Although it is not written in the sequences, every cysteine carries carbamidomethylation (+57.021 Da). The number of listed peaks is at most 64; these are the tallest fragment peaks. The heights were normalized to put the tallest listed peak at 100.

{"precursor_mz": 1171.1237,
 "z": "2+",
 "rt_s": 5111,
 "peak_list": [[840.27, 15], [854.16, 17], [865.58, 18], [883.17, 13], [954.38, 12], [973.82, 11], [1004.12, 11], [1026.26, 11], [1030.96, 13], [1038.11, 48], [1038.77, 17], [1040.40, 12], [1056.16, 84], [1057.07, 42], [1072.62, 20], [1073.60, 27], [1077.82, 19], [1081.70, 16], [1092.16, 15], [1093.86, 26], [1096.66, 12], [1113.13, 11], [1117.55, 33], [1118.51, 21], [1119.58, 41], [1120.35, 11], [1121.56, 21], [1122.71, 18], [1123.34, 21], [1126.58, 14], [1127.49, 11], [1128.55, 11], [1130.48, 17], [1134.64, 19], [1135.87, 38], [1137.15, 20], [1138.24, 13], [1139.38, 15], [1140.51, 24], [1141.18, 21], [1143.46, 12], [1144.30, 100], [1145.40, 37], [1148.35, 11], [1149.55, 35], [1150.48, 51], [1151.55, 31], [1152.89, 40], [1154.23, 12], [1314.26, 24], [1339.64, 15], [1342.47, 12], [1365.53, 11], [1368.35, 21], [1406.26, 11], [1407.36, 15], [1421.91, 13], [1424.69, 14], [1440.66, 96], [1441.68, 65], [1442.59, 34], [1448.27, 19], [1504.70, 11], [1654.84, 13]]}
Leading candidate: ADNSVSLTIPLLYDAELHLTR, probability 0.90
PTMs: none; Elemental formula: C104H169N27O34; Precursor error: +0.1 ppm; Matched intensity: 18%; Bond coverage: 5 of 20; Precursor neutral mass: 2340.233 Da; Order not fixed by the main ion series: D2-L7, T8-I9, P10-L12, D14-R21
Assignments: {"1440.66": "y12", "1441.68": "y12 13C", "1135.87": "y20^2+", "1117.55": "y9", "1118.51": "y9 13C", "1654.84": "y14", "954.38": "y8"}

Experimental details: Protease used: trypsin. Method used for fragmentation: CID. Fragment tolerance: 0.5 m/z.